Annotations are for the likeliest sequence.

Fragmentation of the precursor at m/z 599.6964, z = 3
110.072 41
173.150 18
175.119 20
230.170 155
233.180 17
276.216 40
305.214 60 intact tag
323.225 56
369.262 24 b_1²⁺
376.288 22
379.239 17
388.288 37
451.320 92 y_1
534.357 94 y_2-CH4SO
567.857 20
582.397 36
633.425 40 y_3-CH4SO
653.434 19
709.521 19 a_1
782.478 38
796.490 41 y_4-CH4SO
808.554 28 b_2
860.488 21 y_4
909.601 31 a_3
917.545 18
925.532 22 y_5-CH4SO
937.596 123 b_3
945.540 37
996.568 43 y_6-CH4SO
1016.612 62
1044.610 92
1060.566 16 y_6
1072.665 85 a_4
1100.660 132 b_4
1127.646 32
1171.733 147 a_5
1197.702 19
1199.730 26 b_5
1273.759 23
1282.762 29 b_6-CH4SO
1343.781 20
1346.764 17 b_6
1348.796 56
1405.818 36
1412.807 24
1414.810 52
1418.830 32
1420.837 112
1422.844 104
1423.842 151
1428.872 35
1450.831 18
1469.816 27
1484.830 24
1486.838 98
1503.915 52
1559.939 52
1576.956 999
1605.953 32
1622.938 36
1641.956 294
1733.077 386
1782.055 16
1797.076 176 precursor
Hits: {"[TMTpro]-K[TMTpro]AEYVM[Oxidation]K[TMTpro]": "90%"}
Modifications: a TMTpro tag on the N-terminus, a TMTpro tag on K1, oxidation on M6 and a TMTpro tag on K7; Chemical formula: C63[13C]21H140N12[15N]6O21S; Theoretical neutral mass: 1796.0688 Da; Mass error: -0.8 ppm; Bond coverage: 6 of 6; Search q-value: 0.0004; Observed mass: 1796.067 Da; Order taken from the database: none

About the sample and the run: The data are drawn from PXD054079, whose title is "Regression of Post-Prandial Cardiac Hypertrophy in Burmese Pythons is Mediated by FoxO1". The sample derives from Python bivittatus. Conditions of this sample: material: heart ventricle tissue; mixed: pooled feeding timepoints (TMT multiplex). The digesting enzyme was trypsin. The instrument was Q Exactive HF-X. These are deconvoluted peaks, so an ion of higher charge, the precursor included, can appear at its 1+ m/z.